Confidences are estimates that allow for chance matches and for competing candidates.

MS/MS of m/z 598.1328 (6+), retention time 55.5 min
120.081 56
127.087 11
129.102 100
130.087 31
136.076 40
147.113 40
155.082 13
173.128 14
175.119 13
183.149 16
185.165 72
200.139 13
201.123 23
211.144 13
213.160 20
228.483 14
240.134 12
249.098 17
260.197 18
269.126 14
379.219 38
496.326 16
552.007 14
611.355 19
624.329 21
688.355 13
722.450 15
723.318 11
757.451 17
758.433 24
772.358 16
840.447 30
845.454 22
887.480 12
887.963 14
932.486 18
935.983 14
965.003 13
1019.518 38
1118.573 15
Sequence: VLQHYQESDKGEELGPGNVQKEVSSSFDHVIK [high]
Modifications: none; Elemental formula: C156H243N43O54; Monoisotopic mass: 3582.7591 Da; Precursor error: -1.6 ppm; Cleavages seen: 12 of 31; Protein: Mitochondrial carrier homolog 2 (MTCH2, Q9Y6C9); Position in protein: 91-122; Taxon: Homo sapiens
Assigned peaks: {"y1": 147.113, "y2": 260.197, "y4": 496.326, "y5": 611.355, "y6": 758.433, "y7": 845.454, "y8": 932.486, "y9": 1019.518, "y10": 1118.573, "y17^2": 935.983, "b2": 213.160, "b13^2": 772.358, "y1-18": 129.102, "y1-17": 130.087, "a2": 185.165, "internal-GP-28": 127.087, "internal-GP": 155.082, "internal-PGN": 269.126, "Imm-F": 120.081, "Imm-Y": 136.076}

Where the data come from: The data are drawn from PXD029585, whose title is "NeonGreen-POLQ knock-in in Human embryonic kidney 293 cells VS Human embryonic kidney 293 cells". This one is from Homo sapiens. Sample details: strain: HEK-293T; material: nuclear extract; extract: mNeonGreen-Trap immunoprecipitation. The proteins had been digested by trypsin. Mass spectrometer Orbitrap Exploris 480, fragmentation HCD.